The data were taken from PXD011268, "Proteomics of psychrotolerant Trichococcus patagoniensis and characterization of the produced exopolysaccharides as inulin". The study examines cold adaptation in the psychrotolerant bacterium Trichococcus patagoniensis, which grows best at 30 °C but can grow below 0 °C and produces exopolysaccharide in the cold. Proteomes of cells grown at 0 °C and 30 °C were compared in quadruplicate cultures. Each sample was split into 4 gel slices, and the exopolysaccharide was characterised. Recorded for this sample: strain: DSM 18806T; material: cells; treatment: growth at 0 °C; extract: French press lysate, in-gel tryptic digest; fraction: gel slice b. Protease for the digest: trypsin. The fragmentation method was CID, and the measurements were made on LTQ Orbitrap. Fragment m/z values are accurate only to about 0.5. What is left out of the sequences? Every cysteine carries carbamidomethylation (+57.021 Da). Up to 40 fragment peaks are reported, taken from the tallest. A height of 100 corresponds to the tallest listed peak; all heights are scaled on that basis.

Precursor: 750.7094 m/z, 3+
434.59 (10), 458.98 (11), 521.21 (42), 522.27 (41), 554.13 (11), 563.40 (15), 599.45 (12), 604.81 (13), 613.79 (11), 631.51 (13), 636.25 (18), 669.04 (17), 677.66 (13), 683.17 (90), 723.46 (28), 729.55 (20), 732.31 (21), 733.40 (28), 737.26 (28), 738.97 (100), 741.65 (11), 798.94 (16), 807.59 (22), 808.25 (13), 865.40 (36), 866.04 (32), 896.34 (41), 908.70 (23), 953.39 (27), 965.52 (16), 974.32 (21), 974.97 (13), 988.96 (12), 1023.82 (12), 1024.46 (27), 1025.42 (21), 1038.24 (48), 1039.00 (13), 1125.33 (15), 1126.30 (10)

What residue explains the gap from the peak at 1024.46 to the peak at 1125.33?
The spacing comes out at 100.87. That corresponds to threonine (T), residue mass 101.05.

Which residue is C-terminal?
R, that is, arginine.

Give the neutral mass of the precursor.
2249.106 Da, obtained as 3 × (m/z − 1.00728).

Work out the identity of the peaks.
521.21 y4; 636.25 y5 +D; 896.34 y7 +M(ox)L; 1024.46 y8 +Q; 1125.33 y9 +T; 988.96 y18 2+; 458.98 b4; 953.39 b9; 613.79 b12 2+ +TAT; 808.25 b15 2+ +QM(ox)L; 865.40 b16 2+ +D; 974.32 b18 2+ +SM; 1038.24 b19 2+ +Q; 732.31 y6-NH3; 604.81 b12-H2O 2+; 669.04 b13-H2O 2+; 798.94 b15-H2O 2+; 965.52 b18-H2O 2+; 563.40 b11 2+ or y9 2+; 1025.42 y8 iso1; 1126.30 y9 iso1

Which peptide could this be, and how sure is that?
CNALGKPVITATQM(ox)LDSMQR
Estimated probability: 99%

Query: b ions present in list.
b4, b9, b12, b15, b16, b18 and b19.

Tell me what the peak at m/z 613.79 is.
The ion observed at m/z 613.79 is b12 2+. It represents the first 12 residues (CNALGKPVITAT), charge 2+.

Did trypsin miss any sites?
There are none.

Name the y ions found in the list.
y4, y5, y7, y8, y9 and y18.